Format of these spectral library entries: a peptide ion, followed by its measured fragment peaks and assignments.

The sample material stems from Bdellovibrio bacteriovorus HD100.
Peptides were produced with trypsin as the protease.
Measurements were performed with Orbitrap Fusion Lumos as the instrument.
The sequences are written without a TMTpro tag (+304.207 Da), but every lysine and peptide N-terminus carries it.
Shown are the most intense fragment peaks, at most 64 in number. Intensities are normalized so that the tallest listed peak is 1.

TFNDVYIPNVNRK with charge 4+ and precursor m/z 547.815
x=173.128 y=0.11
x=201.123 y=0.05
x=226.813 y=0.04
x=226.829 y=0.07
x=230.170 y=0.06
x=240.134 y=0.04
x=246.659 y=0.03
x=258.145 y=0.03
x=260.164 y=0.04
x=282.706 y=0.03
x=294.196 y=0.04
x=303.201 y=0.11
x=305.214 y=0.07 tag ion
x=308.192 y=0.05
x=317.198 y=0.15
x=345.729 y=0.06
x=358.717 y=0.24
x=367.722 y=0.20
x=388.233 y=0.04
x=388.287 y=0.05
x=393.228 y=0.18
x=402.233 y=0.24
x=406.262 y=0.04 b1
x=419.257 y=0.11
x=435.772 y=0.03
x=450.317 y=0.08
x=451.320 y=1.00 y1
x=458.774 y=0.02
x=476.279 y=0.03
x=492.310 y=0.03
x=502.295 y=0.07
x=516.318 y=0.14 y6++
x=519.303 y=0.07
x=520.305 y=0.88
x=553.332 y=0.03 b2
x=564.404 y=0.26
x=572.859 y=0.03 y7++
x=605.396 y=0.07
x=615.379 y=0.04
x=632.386 y=0.02
x=633.388 y=0.38
x=651.436 y=0.27
x=654.391 y=0.08 y8++
x=690.450 y=0.18
x=707.455 y=0.06
x=708.457 y=0.79
x=716.426 y=0.17
x=734.436 y=0.22
x=782.399 y=0.12 b4
x=785.446 y=0.06
x=793.472 y=0.04
x=802.458 y=0.05
x=803.457 y=0.53
x=820.467 y=0.03
x=821.466 y=0.42
x=881.469 y=0.02 b5
x=890.564 y=0.02
x=908.573 y=0.05
x=916.544 y=0.02
x=991.583 y=0.04
x=1009.622 y=0.04
x=1060.595 y=0.10
x=1152.657 y=0.02
x=1153.654 y=0.02
Confidence: secure

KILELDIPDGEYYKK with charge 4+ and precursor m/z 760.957
x=226.811 y=0.23
x=226.826 y=0.86
x=230.169 y=0.18
x=233.179 y=0.11
x=305.214 y=0.12 tag ion
x=319.398 y=0.05
x=368.760 y=0.07
x=369.262 y=0.13 b1++
x=388.286 y=0.06
x=418.297 y=0.16
x=418.793 y=0.06
x=425.804 y=0.13 b2++
x=451.319 y=0.24 y1
x=454.312 y=0.06
x=482.346 y=0.09 b3++
x=502.325 y=0.06
x=502.831 y=0.24
x=511.326 y=0.09
x=511.829 y=0.17
x=546.869 y=0.25 b4++
x=548.378 y=0.08
x=568.848 y=0.10
x=572.351 y=0.06
x=589.411 y=0.06
x=603.410 y=0.08 b5++
x=605.322 y=0.08
x=605.383 y=0.17 y4++
x=634.368 y=0.10
x=654.383 y=0.10
x=660.420 y=0.18
x=660.921 y=1.00 b6++
x=698.403 y=0.29 y6++
x=698.890 y=0.39
x=717.465 y=0.23 b7++
x=754.930 y=0.16
x=755.432 y=0.42
x=756.946 y=0.18
x=757.193 y=0.16
x=804.449 y=0.55 y8++
x=811.973 y=0.18
x=823.506 y=0.12 b9++
x=830.500 y=0.06
x=860.991 y=0.15 y9++
x=868.518 y=0.09
x=960.560 y=0.38
x=1004.645 y=0.07
x=1011.065 y=0.13
x=1020.069 y=0.09
x=1039.578 y=0.06 y12++
x=1153.634 y=0.07
x=1156.175 y=0.08
x=1246.752 y=0.08
x=1307.764 y=0.13
x=1360.257 y=0.10
x=1360.755 y=0.28
x=1362.777 y=0.14
x=1365.778 y=0.16
x=1433.923 y=0.06 b7
x=1450.760 y=0.06
x=1453.759 y=0.07
x=1533.923 y=0.07
x=1607.885 y=0.08 y8
x=2981.285 y=0.11
x=2982.003 y=0.19
Confidence: secure

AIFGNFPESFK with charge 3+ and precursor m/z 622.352
x=120.081 y=0.21 immonium F
x=217.134 y=0.02
x=226.822 y=0.17
x=227.102 y=0.18
x=228.096 y=0.02
x=230.170 y=0.08
x=233.180 y=0.04
x=245.128 y=0.02
x=286.139 y=0.02
x=296.123 y=0.09 internal-PES-H2O
x=305.214 y=0.09 tag ion
x=314.134 y=0.10 internal-PES
x=350.239 y=0.03
x=376.251 y=0.11 b1
x=379.160 y=0.11
x=388.288 y=0.06
x=390.304 y=0.04
x=397.169 y=0.04
x=418.298 y=0.11
x=451.320 y=0.75 y1
x=454.193 y=0.08
x=456.261 y=0.08 y5++
x=475.319 y=0.10
x=477.771 y=0.05
x=489.335 y=0.49 b2
x=491.292 y=0.07
x=500.297 y=0.03
x=528.306 y=0.08
x=528.808 y=0.11
x=546.391 y=0.06
x=564.404 y=0.50
x=573.384 y=0.11
x=574.383 y=0.21
x=598.389 y=0.09 y2
x=602.419 y=1.00
x=636.403 y=0.10 b3
x=677.487 y=0.15
x=685.420 y=0.17 y3
x=693.424 y=0.12 b4
x=745.441 y=0.01
x=777.514 y=0.03
x=779.474 y=0.05 a5
x=790.579 y=0.02
x=796.453 y=0.02 y4-H2O
x=807.467 y=0.32 b5
x=814.463 y=0.09 y4
x=817.504 y=0.04
x=818.507 y=0.06
x=828.514 y=0.09
x=829.517 y=0.09
x=847.595 y=0.02
x=848.595 y=0.02
x=911.516 y=0.12 y5
x=915.550 y=0.02
x=917.580 y=0.01
x=926.542 y=0.06 a6
x=931.448 y=0.01
x=954.537 y=0.08 b6
x=1056.607 y=0.02
x=1073.612 y=0.08
x=1074.618 y=0.11
x=1112.509 y=0.01
x=1187.696 y=0.03
x=1524.758 y=0.01
Confidence: secure